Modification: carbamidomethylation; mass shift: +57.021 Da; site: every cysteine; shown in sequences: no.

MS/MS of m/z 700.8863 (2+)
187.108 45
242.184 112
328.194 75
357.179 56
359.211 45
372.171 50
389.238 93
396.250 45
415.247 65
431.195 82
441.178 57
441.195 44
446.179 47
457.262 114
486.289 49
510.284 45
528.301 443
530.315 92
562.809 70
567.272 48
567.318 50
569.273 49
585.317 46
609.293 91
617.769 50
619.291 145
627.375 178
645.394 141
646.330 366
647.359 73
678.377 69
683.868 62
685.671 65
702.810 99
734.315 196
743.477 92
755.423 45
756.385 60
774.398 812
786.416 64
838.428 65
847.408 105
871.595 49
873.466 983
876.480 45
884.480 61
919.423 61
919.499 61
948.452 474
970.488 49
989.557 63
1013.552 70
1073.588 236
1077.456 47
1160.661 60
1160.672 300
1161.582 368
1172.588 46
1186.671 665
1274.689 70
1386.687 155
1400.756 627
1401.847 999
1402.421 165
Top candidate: DVLK[+72.0211]VQEQELK (prob. 90%)
Theoretical neutral mass: 1399.7559 Da; Organism: Mus musculus; Precursor neutral mass: 1399.758 Da; Residues the ladder does not order: D1-V2, E9-K11
Ion assignments: 389.238 y3 | 646.330 y5 | 774.398 y6 | 873.466 y7 | 1073.588 y8 | 1186.671 y9 | 528.301 b4 | 627.375 b5 | 755.423 b6 | 884.480 b7 | 242.184 y2-H2O | 756.385 y6-H2O | 585.317 y9-NH3^2 | 510.284 b4-H2O | 187.108 a2 | 1400.756 p | 357.179 int. VQE

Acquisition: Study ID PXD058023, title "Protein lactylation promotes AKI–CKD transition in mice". The sample is from Mus musculus. The sample: material: kidney. For digestion, trypsin was used. MS instrument: timsTOF Pro. The software merged each recognised isotope cluster into one peak at charge 1.